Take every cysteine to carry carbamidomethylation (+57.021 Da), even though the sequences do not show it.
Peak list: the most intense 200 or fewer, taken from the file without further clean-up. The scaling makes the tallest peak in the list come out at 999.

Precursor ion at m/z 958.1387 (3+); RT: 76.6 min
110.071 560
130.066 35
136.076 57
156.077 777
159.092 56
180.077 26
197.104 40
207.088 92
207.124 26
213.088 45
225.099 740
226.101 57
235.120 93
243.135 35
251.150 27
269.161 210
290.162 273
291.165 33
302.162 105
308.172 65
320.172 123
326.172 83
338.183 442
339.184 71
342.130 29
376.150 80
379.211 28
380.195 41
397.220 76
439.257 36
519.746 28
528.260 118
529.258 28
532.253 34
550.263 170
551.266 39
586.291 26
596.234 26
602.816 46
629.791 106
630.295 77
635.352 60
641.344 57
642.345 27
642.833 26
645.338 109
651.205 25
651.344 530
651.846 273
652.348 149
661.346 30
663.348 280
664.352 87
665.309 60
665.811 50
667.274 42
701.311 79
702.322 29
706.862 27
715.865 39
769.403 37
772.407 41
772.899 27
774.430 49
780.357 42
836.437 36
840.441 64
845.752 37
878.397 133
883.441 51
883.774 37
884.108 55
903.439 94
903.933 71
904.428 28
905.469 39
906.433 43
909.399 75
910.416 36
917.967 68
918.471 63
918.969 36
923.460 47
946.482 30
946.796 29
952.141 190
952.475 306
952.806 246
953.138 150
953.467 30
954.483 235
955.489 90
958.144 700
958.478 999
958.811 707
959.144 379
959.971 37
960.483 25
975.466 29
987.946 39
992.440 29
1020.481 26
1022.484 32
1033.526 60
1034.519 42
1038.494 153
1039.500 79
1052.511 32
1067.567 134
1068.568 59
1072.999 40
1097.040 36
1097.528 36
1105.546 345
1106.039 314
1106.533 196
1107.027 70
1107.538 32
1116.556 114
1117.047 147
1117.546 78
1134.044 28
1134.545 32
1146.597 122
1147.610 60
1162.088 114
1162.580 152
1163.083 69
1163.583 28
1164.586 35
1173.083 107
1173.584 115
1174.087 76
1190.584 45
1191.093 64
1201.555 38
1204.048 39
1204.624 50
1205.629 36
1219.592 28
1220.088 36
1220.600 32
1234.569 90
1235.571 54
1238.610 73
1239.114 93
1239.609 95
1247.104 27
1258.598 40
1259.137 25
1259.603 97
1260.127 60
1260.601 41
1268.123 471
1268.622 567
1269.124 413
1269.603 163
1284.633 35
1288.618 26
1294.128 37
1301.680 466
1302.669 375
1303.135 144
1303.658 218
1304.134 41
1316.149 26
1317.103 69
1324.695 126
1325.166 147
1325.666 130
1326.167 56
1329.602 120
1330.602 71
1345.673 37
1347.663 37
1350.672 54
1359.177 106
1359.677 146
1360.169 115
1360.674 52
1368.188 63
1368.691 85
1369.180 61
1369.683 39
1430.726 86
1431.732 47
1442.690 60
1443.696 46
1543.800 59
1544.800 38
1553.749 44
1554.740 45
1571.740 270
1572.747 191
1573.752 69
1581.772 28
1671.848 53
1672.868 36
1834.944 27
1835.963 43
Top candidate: HSLPDLPYDYGALEPHINAQIMQLH
Match confidence: 99%
Other candidates: none in contention
Formula: C130H194N34O38S | Calculated mass: 2871.4014 Da | Precursor error: -2.5 ppm | Protein: Superoxide dismutase [Mn], mitochondrial (SOD2, P04179) | Organism: Homo sapiens | Measured neutral mass: 2871.394 Da | Peptide ends: one end was not made by the enzyme
Annotation: [(110.07, "immonium H"), (136.08, "immonium Y"), (156.08, "y1+"), (197.10, "a2+"), (207.09, "b2-H2O+"), (207.12, "PH-CO internal"), (213.09, "PD internal"), (225.10, "b2+"), (226.10, "b2+ M+1"), (235.12, "PH internal"), (243.14, "LE internal"), (251.15, "y2-H2O+"), (269.16, "y2+"), (320.17, "b3-H2O+"), (326.17, "LPD internal"), (338.18, "b3+"), (339.18, "b3+ M+1"), (376.15, "PYD internal"), (379.21, "y3-H2O+"), (380.20, "y3-NH3+"), (397.22, "y3+"), (439.26, "LPDL internal"), (519.75, "b9++"), (528.26, "y4+"), (532.25, "b5-H2O+"), (550.26, "b5+"), (551.27, "b5+ M+1"), (586.29, "PDLPY internal"), (596.23, "PYDYG internal"), (602.82, "y10++"), (629.79, "b11++"), (630.30, "b11++ M+1"), (635.35, "a6+"), (641.34, "y5+"), (642.35, "y5+ M+1"), (642.83, "y11-NH3++"), (645.34, "b6-H2O+"), (651.34, "y11++"), (651.85, "y11++ M+1"), (652.35, "y11++ M+2"), (661.35, "PHINAQ internal"), (663.35, "b6+"), (664.35, "b6+ M+1"), (665.31, "b12++"), (665.81, "b12++ M+1"), (667.27, "PYDYGA internal"), (701.31, "PDLPYD internal"), (706.86, "y12-H2O++"), (715.87, "y12++"), (769.40, "y6+"), (772.41, "y13++"), (836.44, "y15++"), (840.44, "y7+"), (845.75, "y22+++"), (883.44, "y23+++"), (883.77, "y23+++ M+1"), (884.11, "y23+++ M+2"), (917.97, "y16++"), (918.47, "y16++ M+1"), (918.97, "y16++ M+2"), (923.46, "b8+"), (952.14, "precursor-H2O+++"), (952.48, "precursor-H2O+++ M+1"), (952.81, "precursor-H2O+++ M+2"), (953.14, "precursor-H2O+++ M+3"), (954.48, "y8+"), (955.49, "y8+ M+1"), (958.14, "precursor+++"), (958.48, "precursor+++ M+1"), (958.81, "precursor+++ M+2"), (959.14, "precursor+++ M+3"), (959.97, "b17++"), (1020.48, "b9-H2O+"), (1038.49, "b9+"), (1039.50, "b9+ M+1"), (1052.51, "b19++"), (1067.57, "y9+"), (1068.57, "y9+ M+1"), (1105.55, "y19++"), (1106.04, "y19++ M+1"), (1106.53, "y19++ M+2"), (1107.03, "y19++ M+3"), (1162.09, "y20++"), (1162.58, "y20++ M+1"), (1163.08, "y20++ M+2"), (1163.58, "y20++ M+3"), (1173.08, "b21++"), (1173.58, "b21++ M+1"), (1174.09, "b21++ M+2"), (1201.56, "b10+"), (1204.62, "y10+"), (1205.63, "y10+ M+1"), (1219.59, "y21++"), (1220.09, "y21++ M+1"), (1220.60, "y21++ M+2"), (1238.61, "b22++"), (1239.11, "b22++ M+1"), (1239.61, "b22++ M+2"), (1259.60, "y22-NH3++"), (1268.12, "y22++"), (1268.62, "y22++ M+1"), (1269.12, "y22++ M+2"), (1294.13, "b23-NH3++"), (1301.68, "y11+"), (1316.15, "y23-NH3++"), (1329.60, "b12+"), (1330.60, "b12+ M+1"), (1350.67, "b24-NH3++"), (1359.18, "b24++"), (1359.68, "b24++ M+1"), (1360.17, "b24++ M+2"), (1360.67, "b24++ M+3"), (1368.19, "y24++"), (1368.69, "y24++ M+1"), (1430.73, "y12+"), (1431.73, "y12+ M+1"), (1442.69, "b13+"), (1443.70, "b13+ M+1"), (1543.80, "y13+"), (1544.80, "y13+ M+1"), (1571.74, "b14+"), (1572.75, "b14+ M+1"), (1573.75, "b14+ M+2"), (1834.94, "y16+"), (1835.96, "y16+ M+1")]

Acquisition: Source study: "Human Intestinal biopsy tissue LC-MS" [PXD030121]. The sample is from Homo sapiens. Conditions of this sample: material: colon biopsy tissue; clinical group: severe ulcerative colitis; treatment: none (no infliximab history). enzyme=trypsin. Instrument and fragmentation method: Orbitrap Exploris 480, HCD.